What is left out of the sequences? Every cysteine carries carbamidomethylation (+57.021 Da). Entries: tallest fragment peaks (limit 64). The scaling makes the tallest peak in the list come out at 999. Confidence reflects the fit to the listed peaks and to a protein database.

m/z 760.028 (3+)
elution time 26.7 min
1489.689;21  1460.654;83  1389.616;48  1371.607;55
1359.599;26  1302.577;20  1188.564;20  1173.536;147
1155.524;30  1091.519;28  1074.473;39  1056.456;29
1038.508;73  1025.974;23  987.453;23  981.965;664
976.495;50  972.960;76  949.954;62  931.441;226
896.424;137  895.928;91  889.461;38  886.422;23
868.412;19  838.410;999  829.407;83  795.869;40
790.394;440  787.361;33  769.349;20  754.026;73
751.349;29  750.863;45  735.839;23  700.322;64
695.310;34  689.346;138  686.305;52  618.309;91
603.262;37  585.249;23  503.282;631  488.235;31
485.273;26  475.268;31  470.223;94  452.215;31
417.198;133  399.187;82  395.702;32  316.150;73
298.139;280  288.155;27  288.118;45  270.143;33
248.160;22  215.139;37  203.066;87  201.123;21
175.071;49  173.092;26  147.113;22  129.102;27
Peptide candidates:
#1 DSITADPRTTEDSVTADPGTTK	99%
PTMs: none
Chemical formula: C92H152N26O41
Calculated monoisotopic mass: 2277.0608 Da
Share of listed intensity explained: 87%
Precursor neutral mass: 2277.062 Da
Residues whose order the peaks leave open: D1-S2, P7-E11, P18-T20
Assigned peaks: 147.113 (y1) | 248.160 (y2) | 503.282 (y5) | 618.309 (y6) | 689.346 (y7) | 790.394 (y8) | 395.702 (y8 2+) | 889.461 (y9) | 976.495 (y10) | 1091.519 (y11) | 838.410 (y16 2+) | 895.928 (y17 2+) | 931.441 (y18 2+) | 981.965 (y19 2+) | 1038.508 (y20 2+) | 203.066 (b2) | 316.150 (b3) | 417.198 (b4) | 488.235 (b5) | 603.262 (b6) | 1302.577 (b12) | 1389.616 (b13) | 695.310 (b13 2+) | 129.102 (y1-H2O) | 485.273 (y5-H2O) | 829.407 (y16-H2O 2+) | 972.960 (y19-H2O 2+) | 298.139 (b3-H2O) | 399.187 (b4-H2O) | 470.223 (b5-H2O) | 585.249 (b6-H2O) | 1371.607 (b13-H2O) | 686.305 (b13-H2O 2+) | 735.839 (b14-H2O 2+) | 175.071 (a2) | 288.155 (a3) | 754.026 (p-H2O 3+) | 173.092 (int(TA)) | 201.123 (int(SI)) | 215.139 (int(IT)) | 288.118 (int(TAD)) | 700.322 (int(PRTTED)) | 896.424 (y17 2+ 13C)

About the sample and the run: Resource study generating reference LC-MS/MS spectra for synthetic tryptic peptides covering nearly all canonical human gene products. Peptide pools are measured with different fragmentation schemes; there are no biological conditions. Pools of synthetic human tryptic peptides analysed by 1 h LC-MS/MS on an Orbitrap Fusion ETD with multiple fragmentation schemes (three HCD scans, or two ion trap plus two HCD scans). Sample conditions: run type: standard. The fragments were produced by HCD. Source: synthetic peptides.